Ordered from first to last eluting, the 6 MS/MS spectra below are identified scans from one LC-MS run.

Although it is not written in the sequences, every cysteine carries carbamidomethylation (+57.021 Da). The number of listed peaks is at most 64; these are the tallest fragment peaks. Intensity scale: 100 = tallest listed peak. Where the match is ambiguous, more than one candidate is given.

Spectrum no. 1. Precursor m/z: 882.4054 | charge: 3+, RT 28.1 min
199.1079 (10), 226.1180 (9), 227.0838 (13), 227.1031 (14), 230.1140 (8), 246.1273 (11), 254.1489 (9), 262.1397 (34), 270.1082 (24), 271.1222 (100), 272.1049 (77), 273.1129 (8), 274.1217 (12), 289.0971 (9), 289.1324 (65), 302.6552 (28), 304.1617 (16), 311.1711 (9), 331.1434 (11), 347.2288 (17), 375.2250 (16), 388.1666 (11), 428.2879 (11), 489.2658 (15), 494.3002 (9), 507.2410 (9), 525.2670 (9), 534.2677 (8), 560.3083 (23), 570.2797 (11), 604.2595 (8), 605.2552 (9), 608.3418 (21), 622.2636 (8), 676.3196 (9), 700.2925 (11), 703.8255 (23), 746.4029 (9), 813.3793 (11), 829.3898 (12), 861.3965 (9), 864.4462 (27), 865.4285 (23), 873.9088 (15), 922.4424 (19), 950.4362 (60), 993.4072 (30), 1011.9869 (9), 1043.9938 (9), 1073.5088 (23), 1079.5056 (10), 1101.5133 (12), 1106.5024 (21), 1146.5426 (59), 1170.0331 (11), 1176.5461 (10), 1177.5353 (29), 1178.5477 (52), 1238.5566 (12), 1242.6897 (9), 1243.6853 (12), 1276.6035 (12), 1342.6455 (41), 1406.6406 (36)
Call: CKPGDFGPELHPETGM(ox)ESVANIDK via the M+1 peak
Assignment confidence: 90%
Chemical formula: C112H174N30O40S2
Explained intensity: 56%
Fragment assignments: 199.1079 -> int. PE-28 | 227.1031 -> int. PE | 262.1397 -> y2 | 270.1082 -> int. PGD | 271.1222 -> b2-18 | 272.1049 -> b2-17 | 289.1324 -> b2 | 375.2250 -> y3 | 489.2658 -> y4 | 560.3083 -> y5 | 703.8255 -> y13(2+) | 746.4029 -> y7 | 993.4072 -> b18(2+) | 1011.9869 -> y19-64(2+) | 1043.9938 -> y19(2+) | 1073.5088 -> a10 | 1079.5056 -> y10 | 1101.5133 -> b10 | 1146.5426 -> y22-64(2+) | 1170.0331 -> y22-17(2+) | 1178.5477 -> y22(2+) | 1238.5566 -> b11 | 1342.6455 -> y13-64 | 1406.6406 -> y13

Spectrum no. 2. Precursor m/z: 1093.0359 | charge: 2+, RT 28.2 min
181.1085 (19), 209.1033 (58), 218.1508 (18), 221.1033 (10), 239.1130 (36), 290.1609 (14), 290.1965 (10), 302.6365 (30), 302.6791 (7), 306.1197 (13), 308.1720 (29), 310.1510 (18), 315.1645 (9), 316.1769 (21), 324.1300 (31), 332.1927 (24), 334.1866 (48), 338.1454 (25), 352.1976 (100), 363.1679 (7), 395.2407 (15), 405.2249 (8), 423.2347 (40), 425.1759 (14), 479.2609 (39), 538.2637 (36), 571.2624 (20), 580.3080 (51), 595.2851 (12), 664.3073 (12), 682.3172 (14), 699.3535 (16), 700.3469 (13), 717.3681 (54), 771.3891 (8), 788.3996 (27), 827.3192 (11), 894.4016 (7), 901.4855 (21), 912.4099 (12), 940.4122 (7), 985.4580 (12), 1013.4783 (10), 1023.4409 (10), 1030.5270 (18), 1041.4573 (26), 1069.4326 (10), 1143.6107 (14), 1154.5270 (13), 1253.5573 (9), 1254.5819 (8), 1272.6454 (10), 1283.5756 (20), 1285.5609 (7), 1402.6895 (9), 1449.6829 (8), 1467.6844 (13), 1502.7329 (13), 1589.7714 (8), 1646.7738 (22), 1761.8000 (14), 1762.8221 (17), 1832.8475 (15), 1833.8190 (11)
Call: LTHADGSTEEIELAHTFNAK via the M+1 peak
Assignment confidence: 99%
Chemical formula: C94H146N26O34
Explained intensity: 79%
Protein's organism: Echinococcus multilocularis
Fragment assignments: 181.1085 -> int. HA-28 | 209.1033 -> int. HA | 218.1508 -> y2 | 221.1033 -> int. TH-18 | 239.1130 -> int. TH | 310.1510 -> int. THA | 315.1645 -> y3-17 | 324.1300 -> int. HAD | 332.1927 -> y3 | 334.1866 -> b3-18 | 352.1976 -> b3 | 363.1679 -> int. TFN | 395.2407 -> a4 | 405.2249 -> b4-18 | 423.2347 -> b4 | 425.1759 -> int. THAD | 479.2609 -> y4 | 538.2637 -> b5 | 580.3080 -> y5 | 595.2851 -> b6 | 664.3073 -> b7-18 | 682.3172 -> b7 | 699.3535 -> y6-18 | 700.3469 -> y6-17 | 717.3681 -> y6 | 771.3891 -> y7-17 | 788.3996 -> y7 | 894.4016 -> b9-18 | 901.4855 -> y8 | 912.4099 -> b9 | 985.4580 -> y18(2+) | 1023.4409 -> b10-18 | 1030.5270 -> y9 | 1041.4573 -> b10 | 1143.6107 -> y10 | 1154.5270 -> b11 | 1272.6454 -> y11 | 1283.5756 -> b12 | 1449.6829 -> b14-18 | 1467.6844 -> b14 | 1502.7329 -> y13 | 1589.7714 -> y14 | 1646.7738 -> y15 | 1761.8000 -> y16 | 1832.8475 -> y17

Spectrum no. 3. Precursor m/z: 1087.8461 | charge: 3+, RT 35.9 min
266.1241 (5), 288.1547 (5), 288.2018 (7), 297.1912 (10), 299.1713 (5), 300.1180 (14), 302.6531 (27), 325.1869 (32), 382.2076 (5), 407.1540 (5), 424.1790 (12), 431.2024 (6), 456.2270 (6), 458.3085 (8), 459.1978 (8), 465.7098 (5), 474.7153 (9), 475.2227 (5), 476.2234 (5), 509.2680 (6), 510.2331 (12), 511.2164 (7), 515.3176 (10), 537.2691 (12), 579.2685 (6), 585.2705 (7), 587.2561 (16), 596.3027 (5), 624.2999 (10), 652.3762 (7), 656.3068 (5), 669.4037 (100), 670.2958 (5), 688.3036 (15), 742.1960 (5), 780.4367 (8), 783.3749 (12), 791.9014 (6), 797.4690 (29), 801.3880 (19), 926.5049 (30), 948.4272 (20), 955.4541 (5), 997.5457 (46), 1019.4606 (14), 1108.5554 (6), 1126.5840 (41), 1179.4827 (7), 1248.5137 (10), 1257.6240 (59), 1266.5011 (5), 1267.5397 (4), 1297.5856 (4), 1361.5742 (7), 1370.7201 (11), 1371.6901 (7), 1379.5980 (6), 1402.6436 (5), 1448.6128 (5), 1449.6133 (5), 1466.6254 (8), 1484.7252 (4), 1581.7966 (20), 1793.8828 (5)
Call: SYAHQTLM(ox)ACSISPDPNIMEAEQPNGLIR via the M+2 peak
Assignment confidence: 99%
Chemical formula: C137H219N39O47S3
Explained intensity: 81%
Protein's organism: Echinococcus multilocularis
Fragment assignments: 266.1241 -> int. HQ | 288.1547 -> int. SIS | 288.2018 -> y2 | 300.1180 -> int. SPD | 325.1869 -> int. PNI | 382.2076 -> int. PNGL | 424.1790 -> int. PDPN | 431.2024 -> a4 | 456.2270 -> int. PNIM | 458.3085 -> y4 | 459.1978 -> b4 | 465.7098 -> b8-18(2+) | 474.7153 -> b8(2+) | 510.2331 -> b9(2+) | 537.2691 -> int. PDPNI | 585.2705 -> int. PNIME | 587.2561 -> b5 | 652.3762 -> y6-17 | 656.3068 -> int. PNIMEA | 669.4037 -> y6 | 670.2958 -> b6-18 | 688.3036 -> b6 | 780.4367 -> y7-17 | 783.3749 -> b7-18 | 797.4690 -> y7 | 801.3880 -> b7 | 926.5049 -> y8 | 948.4272 -> b8 | 997.5457 -> y9 | 1019.4606 -> b9 | 1126.5840 -> y10 | 1179.4827 -> b10 | 1248.5137 -> b11-18 | 1257.6240 -> y11 | 1370.7201 -> y12 | 1379.5980 -> b12 | 1402.6436 -> b13-64 | 1449.6133 -> b13-17 | 1466.6254 -> b13 | 1581.7966 -> y14 | 1793.8828 -> y16

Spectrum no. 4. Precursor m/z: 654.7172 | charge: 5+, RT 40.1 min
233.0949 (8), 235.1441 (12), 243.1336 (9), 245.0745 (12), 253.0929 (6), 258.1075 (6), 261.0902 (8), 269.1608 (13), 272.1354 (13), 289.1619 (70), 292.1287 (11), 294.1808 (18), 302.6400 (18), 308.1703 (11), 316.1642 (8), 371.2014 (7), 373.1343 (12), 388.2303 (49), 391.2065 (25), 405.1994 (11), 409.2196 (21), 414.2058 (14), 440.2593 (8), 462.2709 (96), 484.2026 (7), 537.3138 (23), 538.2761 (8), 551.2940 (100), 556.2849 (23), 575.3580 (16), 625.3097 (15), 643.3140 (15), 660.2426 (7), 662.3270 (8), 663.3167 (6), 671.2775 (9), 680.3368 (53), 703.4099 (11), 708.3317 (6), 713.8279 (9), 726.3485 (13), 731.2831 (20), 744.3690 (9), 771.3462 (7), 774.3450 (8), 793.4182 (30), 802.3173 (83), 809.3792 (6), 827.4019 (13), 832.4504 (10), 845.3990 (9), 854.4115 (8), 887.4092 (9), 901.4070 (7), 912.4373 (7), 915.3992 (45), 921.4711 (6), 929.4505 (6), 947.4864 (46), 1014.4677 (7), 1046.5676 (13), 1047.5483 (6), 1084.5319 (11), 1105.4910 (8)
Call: HGLTFSTTMEELEDHKNTLYQLEYVGGR via the M+1 peak
Assignment confidence: 95%
Other contenders: HGLTFSTTMEELEDHKN(deam)TLYQLEYVGGR (prob. 5%)
The 1 Da shift has two readings: isotope or deamidation.
Chemical formula: C143H218N38O48S
Explained intensity: 50%
Protein's organism: Echinococcus multilocularis
Fragment assignments, taking the likeliest candidate: 233.0949 -> int. TM | 243.1336 -> int. EL | 245.0745 -> int. ED | 253.0929 -> int. DH | 261.0902 -> int. ME | 272.1354 -> y3-17 | 289.1619 -> y3 | 292.1287 -> int. YQ | 308.1703 -> b3 | 371.2014 -> y4-17 | 388.2303 -> y4 | 391.2065 -> b4-18 | 409.2196 -> b4 | 414.2058 -> b8-18(2+) | 538.2761 -> b5-18 | 551.2940 -> y5 | 556.2849 -> b5 | 625.3097 -> b6-18 | 643.3140 -> b6 | 662.3270 -> y6-18 | 663.3167 -> y6-17 | 680.3368 -> y6 | 726.3485 -> b7-18 | 744.3690 -> b7 | 793.4182 -> y7 | 827.4019 -> b8-18 | 845.3990 -> b8 | 921.4711 -> y8 | 1084.5319 -> y9 | 1105.4910 -> b10

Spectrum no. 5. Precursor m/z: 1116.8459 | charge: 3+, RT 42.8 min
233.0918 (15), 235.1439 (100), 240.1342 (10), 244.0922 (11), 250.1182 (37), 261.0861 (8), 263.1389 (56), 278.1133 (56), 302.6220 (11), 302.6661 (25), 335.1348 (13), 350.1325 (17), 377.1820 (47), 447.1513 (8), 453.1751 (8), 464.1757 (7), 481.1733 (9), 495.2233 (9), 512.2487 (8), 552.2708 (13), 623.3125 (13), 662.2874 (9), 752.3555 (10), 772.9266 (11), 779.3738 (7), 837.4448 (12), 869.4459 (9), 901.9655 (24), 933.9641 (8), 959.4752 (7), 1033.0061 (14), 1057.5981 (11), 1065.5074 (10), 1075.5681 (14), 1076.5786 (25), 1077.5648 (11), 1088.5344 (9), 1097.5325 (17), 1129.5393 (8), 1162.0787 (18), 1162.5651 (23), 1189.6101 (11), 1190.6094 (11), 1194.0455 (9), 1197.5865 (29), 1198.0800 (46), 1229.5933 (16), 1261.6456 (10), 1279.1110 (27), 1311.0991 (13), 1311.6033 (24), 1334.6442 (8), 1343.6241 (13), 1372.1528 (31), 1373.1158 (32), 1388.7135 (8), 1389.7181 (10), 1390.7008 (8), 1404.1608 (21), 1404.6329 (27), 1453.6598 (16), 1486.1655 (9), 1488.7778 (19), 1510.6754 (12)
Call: VYNYGEYAEEFDEERTTENIVNFM(ox)VLR via the M+2 peak
Assignment confidence: 85%
Chemical formula: C148H216N36O51S
Explained intensity: 42%
Protein's organism: Echinococcus multilocularis
Fragment assignments: 235.1439 -> a2 | 263.1389 -> b2 | 335.1348 -> int. NYG | 350.1325 -> int. YGE | 377.1820 -> b3 | 464.1757 -> int. NYGE | 837.4448 -> y14-64(2+) | 869.4459 -> y14(2+) | 901.9655 -> y15-64(2+) | 933.9641 -> y15(2+) | 1129.5393 -> y18(2+) | 1194.0455 -> y19(2+) | 1197.5865 -> y20-64(2+) | 1198.0800 -> y20-64(2+) M+1 | 1229.5933 -> y20(2+) | 1279.1110 -> y21-64(2+) | 1311.0991 -> y21(2+) | 1311.6033 -> y21(2+) M+1 | 1404.1608 -> y23(2+)

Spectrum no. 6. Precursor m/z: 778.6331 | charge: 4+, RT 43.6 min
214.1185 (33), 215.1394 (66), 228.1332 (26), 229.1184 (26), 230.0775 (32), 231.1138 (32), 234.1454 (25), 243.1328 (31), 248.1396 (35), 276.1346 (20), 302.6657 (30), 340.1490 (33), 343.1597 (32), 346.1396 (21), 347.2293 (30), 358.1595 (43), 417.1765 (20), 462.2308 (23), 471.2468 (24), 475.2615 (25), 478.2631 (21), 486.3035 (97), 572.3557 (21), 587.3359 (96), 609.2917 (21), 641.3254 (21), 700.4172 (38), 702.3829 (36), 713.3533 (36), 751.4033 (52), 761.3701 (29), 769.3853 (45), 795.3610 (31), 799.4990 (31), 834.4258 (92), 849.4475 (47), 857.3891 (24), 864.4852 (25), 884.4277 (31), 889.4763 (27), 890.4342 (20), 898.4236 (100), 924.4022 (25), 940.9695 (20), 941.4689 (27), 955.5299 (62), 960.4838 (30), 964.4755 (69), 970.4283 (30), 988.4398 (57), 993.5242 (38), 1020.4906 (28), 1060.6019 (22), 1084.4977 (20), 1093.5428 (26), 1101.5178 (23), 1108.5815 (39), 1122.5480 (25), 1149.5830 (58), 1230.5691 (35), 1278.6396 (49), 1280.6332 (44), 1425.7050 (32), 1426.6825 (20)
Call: TLSTEHSTMIEIDNLFEGKDFSEPLTR via the M+1 peak
Assignment confidence: 99%
Chemical formula: C135H212N34O48S
Explained intensity: 40%
Fragment assignments: 215.1394 -> b2 | 340.1490 -> int. EID-18 | 343.1597 -> int. IDN | 358.1595 -> int. EID | 471.2468 -> int. IEID | 486.3035 -> y4 | 702.3829 -> y6 | 713.3533 -> y12(2+) | 761.3701 -> y13-17(2+) | 849.4475 -> y7 | 857.3891 -> b8 | 884.4277 -> y15(2+) | 940.9695 -> y16(2+) | 941.4689 -> y16(2+) M+1 | 964.4755 -> y8 | 970.4283 -> b9-18 | 988.4398 -> b9 | 1101.5178 -> b10 | 1122.5480 -> b20-18(2+) | 1149.5830 -> y10 | 1230.5691 -> b11 | 1278.6396 -> y11 | 1425.7050 -> y12

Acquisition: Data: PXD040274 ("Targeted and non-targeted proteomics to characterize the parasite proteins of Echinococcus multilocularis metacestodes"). Organism: Echinococcus multilocularis. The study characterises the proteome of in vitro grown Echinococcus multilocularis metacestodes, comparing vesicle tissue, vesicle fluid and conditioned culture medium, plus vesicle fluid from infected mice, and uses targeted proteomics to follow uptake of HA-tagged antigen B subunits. Proteins were digested with trypsin. Frag. method: HCD.